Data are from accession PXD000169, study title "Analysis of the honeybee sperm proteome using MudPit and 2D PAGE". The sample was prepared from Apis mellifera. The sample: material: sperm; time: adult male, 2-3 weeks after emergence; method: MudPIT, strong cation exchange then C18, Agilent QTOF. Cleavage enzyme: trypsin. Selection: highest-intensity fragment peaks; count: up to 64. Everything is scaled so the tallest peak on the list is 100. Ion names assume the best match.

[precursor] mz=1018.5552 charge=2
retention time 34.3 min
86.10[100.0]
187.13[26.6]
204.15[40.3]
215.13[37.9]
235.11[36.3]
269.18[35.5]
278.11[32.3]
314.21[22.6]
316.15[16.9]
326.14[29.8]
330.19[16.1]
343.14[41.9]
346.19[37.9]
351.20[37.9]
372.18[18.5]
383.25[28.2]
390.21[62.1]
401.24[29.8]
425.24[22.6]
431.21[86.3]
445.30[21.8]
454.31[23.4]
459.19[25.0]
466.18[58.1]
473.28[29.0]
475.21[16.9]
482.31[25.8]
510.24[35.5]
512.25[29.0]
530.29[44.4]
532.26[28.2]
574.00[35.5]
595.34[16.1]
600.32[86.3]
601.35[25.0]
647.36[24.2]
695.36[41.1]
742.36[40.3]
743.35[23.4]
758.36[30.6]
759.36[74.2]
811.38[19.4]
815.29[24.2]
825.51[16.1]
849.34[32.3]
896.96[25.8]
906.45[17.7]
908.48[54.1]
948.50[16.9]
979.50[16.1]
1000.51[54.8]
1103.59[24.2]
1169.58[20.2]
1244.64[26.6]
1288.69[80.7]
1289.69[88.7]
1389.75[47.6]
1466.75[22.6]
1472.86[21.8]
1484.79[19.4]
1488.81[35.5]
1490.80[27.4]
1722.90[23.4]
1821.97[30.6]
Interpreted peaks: 390.21 (y3) | 979.50 (y8) | 1288.69 (y11) | 1389.75 (y12) | 695.36 (y12^2) | 1488.81 (y13) | 1722.90 (y15) | 1821.97 (y16) | 314.21 (b3) | 401.24 (b4) | 647.36 (b6) | 530.29 (b5-H2O) | 473.28 (internal-PVLY) | 86.10 (immonium L/I) | 1289.69 (y11 M+1)
Proposed peptide: TLVSFVTPVLYDTPIWGK - 0.90
Modifications: none
Chemical formula: C99H150N20O26
Matched intensity: 30%
Cleavages seen: 8 of 17
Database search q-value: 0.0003
Protein match: Neutral ceramidase (LOC409628, A0A7M7GRB8)
Residues: 565-582
Protein's organism: Apis mellifera
Order taken from the database: T1-L2, P8-L10, Y11-I15, W16-K18